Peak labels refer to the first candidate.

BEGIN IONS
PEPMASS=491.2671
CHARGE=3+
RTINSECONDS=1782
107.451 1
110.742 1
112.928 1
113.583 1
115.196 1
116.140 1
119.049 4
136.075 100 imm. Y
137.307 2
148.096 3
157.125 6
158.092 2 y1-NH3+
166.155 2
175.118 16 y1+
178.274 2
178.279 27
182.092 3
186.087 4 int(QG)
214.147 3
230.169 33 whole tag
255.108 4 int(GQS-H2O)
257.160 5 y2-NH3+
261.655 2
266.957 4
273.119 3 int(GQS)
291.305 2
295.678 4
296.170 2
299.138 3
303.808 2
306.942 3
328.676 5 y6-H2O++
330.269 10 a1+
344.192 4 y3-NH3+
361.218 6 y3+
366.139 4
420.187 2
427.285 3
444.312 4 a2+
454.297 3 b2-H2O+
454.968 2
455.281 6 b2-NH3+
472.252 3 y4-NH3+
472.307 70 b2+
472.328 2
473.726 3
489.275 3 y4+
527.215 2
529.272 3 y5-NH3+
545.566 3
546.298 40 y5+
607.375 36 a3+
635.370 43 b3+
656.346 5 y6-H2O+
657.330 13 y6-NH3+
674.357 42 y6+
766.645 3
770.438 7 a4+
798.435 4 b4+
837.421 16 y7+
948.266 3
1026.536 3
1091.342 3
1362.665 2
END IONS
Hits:
#1 K[TMT6plex]NYYQGQSVR	probable
#2 [TMT6plex]-KNYYQGQSVR	outside chance
The peaks do not settle the modification site.
PTMs: a TMT 6/10/11-plex tag on K1; Theoretical neutral mass: 1470.7782 Da; Precursor mass error: +0.9 ppm; Matched intensity: 81%; Backbone bonds with an ion: 7 of 9; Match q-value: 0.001; Protein match: Complement factor H (CFH, A0A8C0S2A6); Residues: 401-410; Residues the ladder does not order: K1-N2, S8-V9

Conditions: The study's record names Canis lupus familiaris and Angiostrongylus vasorum. Proteins were subjected to digestion with trypsin. MS/MS on Orbitrap Fusion Lumos, fragmentation by HCD.